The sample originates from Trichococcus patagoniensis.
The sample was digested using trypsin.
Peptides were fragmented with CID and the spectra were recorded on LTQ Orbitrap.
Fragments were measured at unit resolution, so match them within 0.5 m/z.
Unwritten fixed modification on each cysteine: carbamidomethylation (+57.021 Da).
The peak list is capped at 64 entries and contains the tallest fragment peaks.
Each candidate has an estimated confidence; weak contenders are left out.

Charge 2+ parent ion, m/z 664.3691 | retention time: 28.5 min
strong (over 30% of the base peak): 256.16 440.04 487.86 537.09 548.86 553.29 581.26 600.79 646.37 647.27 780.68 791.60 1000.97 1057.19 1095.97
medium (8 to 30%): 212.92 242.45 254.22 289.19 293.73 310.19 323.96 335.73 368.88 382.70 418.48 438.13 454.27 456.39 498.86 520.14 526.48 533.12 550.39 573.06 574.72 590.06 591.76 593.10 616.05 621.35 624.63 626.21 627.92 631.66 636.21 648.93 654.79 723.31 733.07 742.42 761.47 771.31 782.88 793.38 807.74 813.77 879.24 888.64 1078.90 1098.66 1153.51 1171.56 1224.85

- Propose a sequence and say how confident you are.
  1. AALLALQNGSDVR, 95%

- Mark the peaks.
  b3 at 256.16, b5 at 440.04, y5 at 533.12, y10 2+ at 537.09, b6 at 553.29, y6 at 647.27, b12 at 1153.51

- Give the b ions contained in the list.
  b3, b5, b6 and b12.